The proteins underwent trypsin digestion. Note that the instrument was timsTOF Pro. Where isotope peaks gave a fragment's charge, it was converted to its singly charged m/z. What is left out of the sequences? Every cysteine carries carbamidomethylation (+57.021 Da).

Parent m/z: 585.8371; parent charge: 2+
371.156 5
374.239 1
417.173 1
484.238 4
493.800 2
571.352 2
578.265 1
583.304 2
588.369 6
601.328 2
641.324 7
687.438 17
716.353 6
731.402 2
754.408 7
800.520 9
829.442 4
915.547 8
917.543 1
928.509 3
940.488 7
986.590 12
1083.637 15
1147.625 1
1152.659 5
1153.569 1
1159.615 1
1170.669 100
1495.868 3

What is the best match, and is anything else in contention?
SPADIVK(hib)NLK
Match probability: 90%

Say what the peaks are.
1170.669 [precursor]; 687.438 [y5]; 1083.637 [y9]; 986.590 [y8]; 800.520 [y6]; 915.547 [y7]; 588.369 [y4]; 371.156 [b4]; 484.238 [b5]; 583.304 [b6]; 493.800 [y8^2+]; 374.239 [y3]

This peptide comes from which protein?
Calcium-binding protein 39 (Cab39, Q06138), residues 11 to 20.

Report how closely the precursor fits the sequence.
Against the calculated m/z of 585.8401, the error is -5.1 ppm.